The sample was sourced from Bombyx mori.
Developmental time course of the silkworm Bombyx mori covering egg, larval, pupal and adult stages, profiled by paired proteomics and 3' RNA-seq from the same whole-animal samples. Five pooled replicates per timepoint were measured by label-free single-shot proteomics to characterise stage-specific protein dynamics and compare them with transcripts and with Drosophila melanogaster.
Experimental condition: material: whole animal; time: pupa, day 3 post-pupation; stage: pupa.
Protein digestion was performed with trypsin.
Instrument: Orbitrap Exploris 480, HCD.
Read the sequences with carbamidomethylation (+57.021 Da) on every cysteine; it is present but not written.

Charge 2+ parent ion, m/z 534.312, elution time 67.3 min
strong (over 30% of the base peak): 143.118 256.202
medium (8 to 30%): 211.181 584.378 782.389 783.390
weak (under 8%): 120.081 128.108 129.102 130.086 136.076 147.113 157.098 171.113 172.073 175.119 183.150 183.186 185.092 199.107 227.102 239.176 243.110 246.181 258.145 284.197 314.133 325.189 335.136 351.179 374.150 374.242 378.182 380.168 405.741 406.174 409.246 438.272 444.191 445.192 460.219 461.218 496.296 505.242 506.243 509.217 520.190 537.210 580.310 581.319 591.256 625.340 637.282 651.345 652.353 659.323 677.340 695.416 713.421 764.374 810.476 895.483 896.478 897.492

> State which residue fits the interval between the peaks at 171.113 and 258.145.
Taking the difference yields 87.032, in agreement with serine (S), residue mass 87.032.

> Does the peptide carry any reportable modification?
No, nothing to report.

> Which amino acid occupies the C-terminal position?
Residue: lysine (K).

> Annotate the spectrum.
y1-H2O	129.10
y1-NH3	130.09
a2	143.12
y1	147.11
int SP-CO	157.10
b2	171.11
int SP	185.09
int PE-CO	199.11
int PE	227.10
b3	258.15
int SPE	314.13
int PIN	325.19
y3	374.24
y7²⁺	405.74
int PINL	438.27
y5	584.38
y6-H2O	695.42
y6	713.42
y7	810.48

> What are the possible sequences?
GISPEPINLK, high

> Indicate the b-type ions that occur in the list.
b2 and b3.